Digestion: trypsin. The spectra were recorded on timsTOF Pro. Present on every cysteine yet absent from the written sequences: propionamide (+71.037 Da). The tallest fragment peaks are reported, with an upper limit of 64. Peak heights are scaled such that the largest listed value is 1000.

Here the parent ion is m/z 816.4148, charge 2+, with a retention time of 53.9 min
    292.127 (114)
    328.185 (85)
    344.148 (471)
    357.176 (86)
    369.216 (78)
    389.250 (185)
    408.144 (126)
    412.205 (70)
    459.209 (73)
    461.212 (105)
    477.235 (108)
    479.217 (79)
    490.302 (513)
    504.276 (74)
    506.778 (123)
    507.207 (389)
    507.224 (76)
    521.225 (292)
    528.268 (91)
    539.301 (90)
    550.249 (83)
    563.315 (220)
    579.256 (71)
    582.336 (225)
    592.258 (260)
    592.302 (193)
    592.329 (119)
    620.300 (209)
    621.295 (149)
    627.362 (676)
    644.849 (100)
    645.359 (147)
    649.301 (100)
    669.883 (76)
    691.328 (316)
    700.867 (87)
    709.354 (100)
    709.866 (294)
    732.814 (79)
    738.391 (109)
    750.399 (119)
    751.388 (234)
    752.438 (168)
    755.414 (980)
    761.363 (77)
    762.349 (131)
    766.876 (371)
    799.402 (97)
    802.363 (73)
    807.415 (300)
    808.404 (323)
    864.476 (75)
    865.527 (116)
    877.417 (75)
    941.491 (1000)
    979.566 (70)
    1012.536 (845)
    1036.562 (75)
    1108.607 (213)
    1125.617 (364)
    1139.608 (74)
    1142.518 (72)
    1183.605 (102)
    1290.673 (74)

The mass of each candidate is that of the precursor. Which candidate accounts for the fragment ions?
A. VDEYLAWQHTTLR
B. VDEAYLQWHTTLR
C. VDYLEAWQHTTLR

A - VDEYLAWQHTTLR.

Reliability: firm, 99%
Marked peaks: {"y3": 389.250, "y4": 490.302, "y5": 627.362, "y6": 755.414, "y7": 941.491, "y8": 1012.536, "y8^2+": 506.778, "y9": 1125.617, "y9^2+": 563.315, "y10^2+": 644.849, "y11^2+": 709.354, "y12^2+": 766.876, "b3": 344.148, "b4": 507.207, "b5": 620.300, "b6": 691.328, "b7": 877.417, "b9": 1142.518, "y6-NH3": 738.391, "y9-NH3": 1108.607, "a4": 479.217, "a5": 592.302, "p-H2O^2+": 807.415, "internal DEY": 408.144, "internal EYLA": 477.235, "internal DEYL": 521.225}